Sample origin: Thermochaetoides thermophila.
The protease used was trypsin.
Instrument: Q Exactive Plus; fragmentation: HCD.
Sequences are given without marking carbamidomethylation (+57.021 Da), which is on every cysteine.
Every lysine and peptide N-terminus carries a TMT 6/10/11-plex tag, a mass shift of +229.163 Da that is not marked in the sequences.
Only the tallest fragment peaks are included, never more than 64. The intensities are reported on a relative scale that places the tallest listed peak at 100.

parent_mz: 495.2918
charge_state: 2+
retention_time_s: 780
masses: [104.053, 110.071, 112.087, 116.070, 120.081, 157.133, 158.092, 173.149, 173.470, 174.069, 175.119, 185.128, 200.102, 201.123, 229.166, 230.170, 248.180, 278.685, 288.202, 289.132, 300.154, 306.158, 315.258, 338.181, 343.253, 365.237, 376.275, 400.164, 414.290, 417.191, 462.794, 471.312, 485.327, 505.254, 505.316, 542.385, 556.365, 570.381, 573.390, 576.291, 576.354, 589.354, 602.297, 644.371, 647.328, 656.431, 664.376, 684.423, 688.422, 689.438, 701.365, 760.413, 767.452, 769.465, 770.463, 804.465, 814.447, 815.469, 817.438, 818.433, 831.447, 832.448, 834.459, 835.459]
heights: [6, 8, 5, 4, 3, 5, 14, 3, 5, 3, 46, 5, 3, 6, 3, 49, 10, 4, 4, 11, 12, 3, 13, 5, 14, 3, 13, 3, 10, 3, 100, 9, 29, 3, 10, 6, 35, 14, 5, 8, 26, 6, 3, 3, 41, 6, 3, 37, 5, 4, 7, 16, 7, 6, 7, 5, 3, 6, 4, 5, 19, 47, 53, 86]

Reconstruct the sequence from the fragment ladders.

The neutral mass is 988.569 Da for the 2+ precursor at m/z 495.2918.

y fragments, read from the C-terminus, starting with one water and one proton (19.018):
y1 175.119: +156.101 = R
y2 306.158: +131.039 = M
y4 505.254: +199.096 = a gap that fits A + Q (order open)
y5 576.291: +71.037 = A
y6 647.328: +71.037 = A
Step from the final y ion to the whole peptide (MH+): 342.25 = L/I with the terminal +229.16

Take a proton (1.007) as the start and read the b series from the N-terminus:
b1 343.253: +342.246 = L/I with the terminal +229.16
b2 414.290: +71.037 = A
b3 485.327: +71.037 = A
b4 556.365: +71.038 = A
b5 684.423: +128.058 = Q
b6 815.469: +131.046 = M
Last b ion to MH+ minus water: 156.10 = R

The peptide assignment is IAAAQMR, for which the calculated mass is 988.569 Da. Telling L from I takes more than these masses.

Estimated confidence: secure
Ion assignments: immonium M 104.053; immonium R-NH3 112.087; y1-NH3 158.092; y1 175.119; cleaved tag 230.170; y2-NH3 289.132; y2 306.158; a1 315.258; b1 343.253; b2 414.290; y3-NH3 417.191; b3 485.327; y4 505.254; b4 556.365; y5 576.291; y6 647.328; a5 656.431; b5 684.423; b6 815.469